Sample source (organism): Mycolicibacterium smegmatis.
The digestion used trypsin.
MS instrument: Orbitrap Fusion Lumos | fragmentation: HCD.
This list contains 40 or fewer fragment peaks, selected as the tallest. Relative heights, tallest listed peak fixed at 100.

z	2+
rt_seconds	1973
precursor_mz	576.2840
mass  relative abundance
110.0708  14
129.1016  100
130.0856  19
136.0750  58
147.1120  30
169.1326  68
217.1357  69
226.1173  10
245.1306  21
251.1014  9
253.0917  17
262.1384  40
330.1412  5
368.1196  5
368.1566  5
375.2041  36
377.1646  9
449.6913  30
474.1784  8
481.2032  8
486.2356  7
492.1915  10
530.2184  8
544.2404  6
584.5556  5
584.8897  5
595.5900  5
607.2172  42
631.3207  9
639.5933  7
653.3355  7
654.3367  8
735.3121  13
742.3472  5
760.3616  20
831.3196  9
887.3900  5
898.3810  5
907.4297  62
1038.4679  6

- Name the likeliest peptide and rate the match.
  LMFEQQPMK 0.99

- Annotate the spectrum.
  y1-H2O = 129.1016, a2 = 217.1357, y7 = 907.4297, y3 = 375.2041, y1 = 147.1120, b2 = 245.1306, y6 = 760.3616, y1-NH3 = 130.0856, y5 = 631.3207, y4-NH3 = 486.2356, y8 = 1038.4679, y6-H2O = 742.3472

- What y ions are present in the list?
  y1, y3, y5, y6, y7 and y8.

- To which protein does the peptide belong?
  Cytochrome D ubiquinol oxidase subunit 1 (MSMEG_3233, A0QXA8), residues 252 to 260.

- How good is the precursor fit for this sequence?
  The calculated m/z is 576.2830, so the error is +1.7 ppm.